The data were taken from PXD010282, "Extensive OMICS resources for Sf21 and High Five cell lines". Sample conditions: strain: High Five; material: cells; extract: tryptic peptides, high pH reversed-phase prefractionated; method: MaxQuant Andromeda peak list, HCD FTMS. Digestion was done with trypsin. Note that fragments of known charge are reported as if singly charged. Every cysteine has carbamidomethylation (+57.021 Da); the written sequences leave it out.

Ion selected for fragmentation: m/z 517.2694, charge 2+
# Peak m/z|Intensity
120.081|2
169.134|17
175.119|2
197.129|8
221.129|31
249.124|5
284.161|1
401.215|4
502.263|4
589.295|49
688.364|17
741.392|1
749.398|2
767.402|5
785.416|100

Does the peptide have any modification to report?
No, nothing to report.

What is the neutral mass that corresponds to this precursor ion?
Using (m/z − 1.00728) × 2, the mass is 1032.524 Da.

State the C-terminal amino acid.
R, arginine.

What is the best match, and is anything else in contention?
{"TFPVSTPER": "high, 99%"}

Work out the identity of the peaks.
| m/z | ion |
|---|---|
| 120.081 | immonium F |
| 169.134 | internal PV-CO |
| 175.119 | y1 |
| 197.129 | internal PV |
| 221.129 | a2 |
| 249.124 | b2 |
| 284.161 | internal PVS |
| 401.215 | y3 |
| 502.263 | y4 |
| 589.295 | y5 |
| 688.364 | y6 |
| 767.402 | y7-H2O |
| 785.416 | y7 |

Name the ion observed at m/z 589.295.
Peak m/z 589.295 -> y5: the last 5 residues (STPER), charge 1+.

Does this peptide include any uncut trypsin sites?
The peptide contains none.